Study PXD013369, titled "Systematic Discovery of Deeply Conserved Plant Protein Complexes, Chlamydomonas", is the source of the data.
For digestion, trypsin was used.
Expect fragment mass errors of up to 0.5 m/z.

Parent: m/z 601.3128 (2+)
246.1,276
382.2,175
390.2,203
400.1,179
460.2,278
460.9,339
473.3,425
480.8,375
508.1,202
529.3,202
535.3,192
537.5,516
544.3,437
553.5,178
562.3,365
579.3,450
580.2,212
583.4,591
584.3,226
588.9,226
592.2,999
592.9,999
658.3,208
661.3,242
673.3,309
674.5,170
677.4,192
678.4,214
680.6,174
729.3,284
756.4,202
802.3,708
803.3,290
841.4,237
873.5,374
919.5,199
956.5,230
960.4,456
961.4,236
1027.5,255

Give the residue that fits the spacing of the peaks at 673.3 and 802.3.
Taking the difference yields 129.0, in agreement with glutamate (E), residue mass 129.0.

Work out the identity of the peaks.
246.1 (y(2)); 382.2 (b(5)-H2O); 400.1 (b(5)); 473.3 (y(4)); 480.8 (y(9)++); 529.3 (b(6)); 537.5 (y(10)++); 544.3 (y(5)); 592.2 (parent-H2O++); 658.3 (b(7)); 673.3 (y(6)); 674.5 (y(6) isotope); 729.3 (b(8)); 802.3 (y(7)); 803.3 (y(7) isotope); 873.5 (y(8)); 956.5 (b(10)); 960.4 (y(9)); 961.4 (y(9) isotope); 1027.5 (b(11))

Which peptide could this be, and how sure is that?
GALSAEEANLAR
Reliability: 0.99

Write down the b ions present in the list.
b5, b6, b7, b8, b10 and b11.